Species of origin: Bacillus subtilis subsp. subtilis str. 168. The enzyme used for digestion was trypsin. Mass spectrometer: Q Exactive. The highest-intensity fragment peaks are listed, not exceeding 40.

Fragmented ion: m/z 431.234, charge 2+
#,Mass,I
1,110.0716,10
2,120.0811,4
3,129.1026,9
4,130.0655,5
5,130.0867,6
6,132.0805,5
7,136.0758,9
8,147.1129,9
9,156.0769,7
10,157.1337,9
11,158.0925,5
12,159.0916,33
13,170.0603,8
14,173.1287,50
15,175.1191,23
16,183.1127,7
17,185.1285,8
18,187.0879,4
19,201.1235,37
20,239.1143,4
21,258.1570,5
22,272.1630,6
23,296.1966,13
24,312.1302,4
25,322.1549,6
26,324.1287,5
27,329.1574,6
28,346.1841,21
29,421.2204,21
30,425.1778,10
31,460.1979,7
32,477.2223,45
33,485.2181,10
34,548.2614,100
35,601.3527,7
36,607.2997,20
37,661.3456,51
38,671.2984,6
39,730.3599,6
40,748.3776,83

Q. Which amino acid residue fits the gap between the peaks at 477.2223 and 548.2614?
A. Observed 71.0391, residue mass 71.0371, matched to alanine (A).

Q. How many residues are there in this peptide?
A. Number of residues: 8.

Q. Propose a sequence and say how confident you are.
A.
  ISIAMGNR - near certain, 99%

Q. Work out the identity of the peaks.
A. 548.26 = y5, 748.38 = y7, 661.35 = y6, 173.13 = a2, 477.22 = y4, 201.12 = b2, 175.12 = y1, 346.18 = y3, 296.20 = b3-H2O, 157.13 = int IA-CO, 185.13 = int IA, 460.20 = y4-NH3, 183.11 = b2-H2O, 329.16 = y3-NH3, 272.16 = int SIA, 730.36 = y7-H2O, 158.09 = y1-NH3, 239.11 = y4^2

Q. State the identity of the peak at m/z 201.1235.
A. At m/z 201.1235 the ion is b2, which denotes the first 2 residues (IS), charge 1+.

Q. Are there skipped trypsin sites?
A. No missed cleavages.